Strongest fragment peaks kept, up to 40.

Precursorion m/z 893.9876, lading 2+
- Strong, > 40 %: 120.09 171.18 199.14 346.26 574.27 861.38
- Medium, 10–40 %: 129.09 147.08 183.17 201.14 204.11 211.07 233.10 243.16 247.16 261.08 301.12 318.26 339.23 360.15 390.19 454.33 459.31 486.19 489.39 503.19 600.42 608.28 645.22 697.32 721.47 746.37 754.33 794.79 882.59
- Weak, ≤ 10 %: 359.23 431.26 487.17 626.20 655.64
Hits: {"VVFLEPLKDTAAGQNGK": "99%"}
Mods: none
Bond coverage: 11 of 16
Residues the ladder does not order: P6-K8, G13-N15
Peak identities:
b3 346.26
b2 199.14
immonium F 120.09
y6 574.27
y9 861.38
a2 171.18
y12^2 600.42
y2 204.11
a3 or y3 318.26
y3-NH3 301.12
y8 746.37
y1-H2O 129.09
y5 503.19
y14^2 721.47
y1 147.08
y5-NH3 or y10-H2O^2 486.19
y7 645.22
b4 459.31
a4 or y9^2 431.26

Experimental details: Enzyme used for proteolysis: trypsin. The mass spectrometer used for acquisition was Orbitrap Fusion Lumos. Fragment m/z values are accurate only to about 0.5.